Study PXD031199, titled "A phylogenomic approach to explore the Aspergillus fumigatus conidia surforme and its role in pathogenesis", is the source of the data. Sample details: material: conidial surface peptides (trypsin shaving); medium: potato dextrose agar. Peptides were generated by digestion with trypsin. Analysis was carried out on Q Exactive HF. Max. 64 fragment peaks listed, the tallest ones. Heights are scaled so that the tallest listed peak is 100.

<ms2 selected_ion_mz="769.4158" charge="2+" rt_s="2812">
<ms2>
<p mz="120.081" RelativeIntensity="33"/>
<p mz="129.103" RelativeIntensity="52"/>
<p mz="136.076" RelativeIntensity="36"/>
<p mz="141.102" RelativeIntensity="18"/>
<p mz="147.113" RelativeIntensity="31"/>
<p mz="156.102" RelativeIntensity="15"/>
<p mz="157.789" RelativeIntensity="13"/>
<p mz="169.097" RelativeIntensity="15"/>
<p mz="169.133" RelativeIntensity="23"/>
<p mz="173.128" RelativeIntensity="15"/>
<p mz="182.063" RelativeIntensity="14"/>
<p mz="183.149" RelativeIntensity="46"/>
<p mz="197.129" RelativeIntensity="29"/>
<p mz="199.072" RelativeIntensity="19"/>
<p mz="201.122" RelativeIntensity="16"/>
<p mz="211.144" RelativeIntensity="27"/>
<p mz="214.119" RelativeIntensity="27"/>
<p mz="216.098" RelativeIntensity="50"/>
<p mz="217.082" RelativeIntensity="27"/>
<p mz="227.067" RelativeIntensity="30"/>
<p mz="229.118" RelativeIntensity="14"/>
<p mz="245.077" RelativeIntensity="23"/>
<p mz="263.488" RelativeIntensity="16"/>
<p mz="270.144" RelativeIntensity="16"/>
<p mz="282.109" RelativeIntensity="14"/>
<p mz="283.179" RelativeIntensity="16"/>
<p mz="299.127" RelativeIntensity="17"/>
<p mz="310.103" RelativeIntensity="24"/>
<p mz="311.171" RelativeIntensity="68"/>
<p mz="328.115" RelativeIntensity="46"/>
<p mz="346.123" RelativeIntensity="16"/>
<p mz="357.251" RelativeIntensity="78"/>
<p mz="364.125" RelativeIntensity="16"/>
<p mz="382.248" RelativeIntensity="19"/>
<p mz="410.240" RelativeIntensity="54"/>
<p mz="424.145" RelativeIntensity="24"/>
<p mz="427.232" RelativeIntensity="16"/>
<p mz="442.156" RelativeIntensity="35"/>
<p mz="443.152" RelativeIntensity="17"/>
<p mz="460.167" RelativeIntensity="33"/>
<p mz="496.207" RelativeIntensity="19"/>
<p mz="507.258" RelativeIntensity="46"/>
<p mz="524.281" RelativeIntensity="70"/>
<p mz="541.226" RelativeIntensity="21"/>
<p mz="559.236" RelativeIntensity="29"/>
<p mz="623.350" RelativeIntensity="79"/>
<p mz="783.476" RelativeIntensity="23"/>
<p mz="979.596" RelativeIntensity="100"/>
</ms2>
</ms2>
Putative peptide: EDTNVPVNVNVPIK (prob. 99%)
Modified residues: none | Chemical formula: C67H112N18O23 | Theoretical neutral mass: 1536.8148 Da | Precursor neutral mass: 1536.817 Da | Residues the ladder does not order: E1-D2, P6-V7, N8-V11, P12-I13
Fragment assignments:
- 129.103: y1-H2O
- 147.113: y1
- 217.082: a2
- 227.067: b2-H2O
- 245.077: b2
- 311.171: internal NVP
- 328.115: b3-H2O
- 346.123: b3
- 357.251: y3
- 410.240: internal NVPV
- 427.232: internal VNVN
- 442.156: b4-H2O
- 460.167: b4
- 524.281: internal PVNVN
- 541.226: b5-H2O
- 559.236: b5
- 623.350: internal PVNVNV
- 783.476: y7
- 979.596: y9